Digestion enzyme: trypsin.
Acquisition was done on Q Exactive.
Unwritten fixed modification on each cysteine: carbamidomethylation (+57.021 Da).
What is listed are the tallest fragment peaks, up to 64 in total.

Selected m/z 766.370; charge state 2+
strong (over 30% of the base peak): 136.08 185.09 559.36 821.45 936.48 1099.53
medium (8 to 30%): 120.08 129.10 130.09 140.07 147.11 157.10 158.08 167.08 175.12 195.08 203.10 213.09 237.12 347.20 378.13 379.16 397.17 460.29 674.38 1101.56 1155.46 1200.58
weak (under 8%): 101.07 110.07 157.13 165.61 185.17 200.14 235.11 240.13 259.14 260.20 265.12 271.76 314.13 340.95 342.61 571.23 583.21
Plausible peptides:
- ETTTYDFDVLATR, probability 0.99
Modifications: none | Explained intensity: 62% | Backbone bonds with an ion: 9 of 12 | Observed mass: 1530.725 Da
Interpreted peaks: 936.48 y8; 559.36 y5; 821.45 y7; 1099.53 y9; 136.08 imm(Y); 175.12 y1; 213.09 b2-H2O; 460.29 y4; 120.08 imm(F); 674.38 y6; 347.20 y3; 203.10 a2; 378.13 internal-DFD; 1200.58 y10; 237.12 internal-TY-CO; 314.13 b3-H2O; 265.12 internal-TY; 259.14 y2-NH3